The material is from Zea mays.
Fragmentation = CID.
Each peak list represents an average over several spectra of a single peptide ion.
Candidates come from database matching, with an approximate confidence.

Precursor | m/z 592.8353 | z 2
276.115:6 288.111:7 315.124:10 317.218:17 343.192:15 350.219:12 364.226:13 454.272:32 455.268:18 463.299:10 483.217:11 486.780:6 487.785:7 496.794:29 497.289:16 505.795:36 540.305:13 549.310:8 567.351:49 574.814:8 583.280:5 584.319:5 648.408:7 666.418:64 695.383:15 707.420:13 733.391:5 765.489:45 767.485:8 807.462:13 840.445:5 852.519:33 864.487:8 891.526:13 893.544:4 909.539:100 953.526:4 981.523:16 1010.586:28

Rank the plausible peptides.
1) SSTGSVVLHLGK (0.99)

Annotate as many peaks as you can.
909.54 (y9), 666.42 (y6), 567.35 (y5), 765.49 (y7), 505.80 (y10++), 852.52 (y8), 454.27 (y4), 496.79 (y10-H2O++), 1010.59 (y10), 455.27 (y9++), 317.22 (y3), 497.29 (y10-NH3++), 981.52 (b10), 343.19 (int. GSVV), 540.31 (y11-H2O++), 364.23 (int. LHL), 891.53 (y9-H2O), 350.22 (int. VLH), 315.12 (b4-H2O), 463.30 (int. VLHL), 549.31 (y11++), 276.12 (b3), 584.32 (parent-NH3++), 953.53 (a10)

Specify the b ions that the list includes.
b3 and b10.

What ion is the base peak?
m/z 909.539 represents y9, namely the last 9 residues (GSVVLHLGK), charge 1+.